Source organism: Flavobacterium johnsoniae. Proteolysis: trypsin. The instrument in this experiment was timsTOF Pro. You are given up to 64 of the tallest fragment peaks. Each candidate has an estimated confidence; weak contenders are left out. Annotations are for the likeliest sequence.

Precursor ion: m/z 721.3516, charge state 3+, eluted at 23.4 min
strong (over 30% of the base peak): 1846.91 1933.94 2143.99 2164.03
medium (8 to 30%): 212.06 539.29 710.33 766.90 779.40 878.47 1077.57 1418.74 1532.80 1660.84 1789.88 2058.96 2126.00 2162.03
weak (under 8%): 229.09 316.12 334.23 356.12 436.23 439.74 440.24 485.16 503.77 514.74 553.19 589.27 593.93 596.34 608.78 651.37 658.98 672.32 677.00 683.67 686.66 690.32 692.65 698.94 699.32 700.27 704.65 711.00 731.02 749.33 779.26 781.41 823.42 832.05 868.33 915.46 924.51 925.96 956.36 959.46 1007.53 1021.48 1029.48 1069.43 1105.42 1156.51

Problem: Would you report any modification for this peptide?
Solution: The answer is no.

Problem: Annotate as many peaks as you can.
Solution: 779.40 [y6]; 878.47 [y7]; 439.74 [y7(2+)]; 503.77 [y8(2+)]; 1077.57 [y9]; 539.29 [y9(2+)]; 1418.74 [y12]; 1532.80 [y13]; 766.90 [y13(2+)]; 1660.84 [y14]; 1789.88 [y15]; 1846.91 [y16]; 1933.94 [y17]; 316.12 [b3]; 1156.51 [b11]; 212.06 [b2-NH3]; 356.12 [b4-NH3]; 485.16 [b5-NH3]; 2162.03 [precursor]; 440.24 [y7(2+) M+1]

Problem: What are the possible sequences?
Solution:
1. NNSGEQNNNIAQVESKPYR - 90%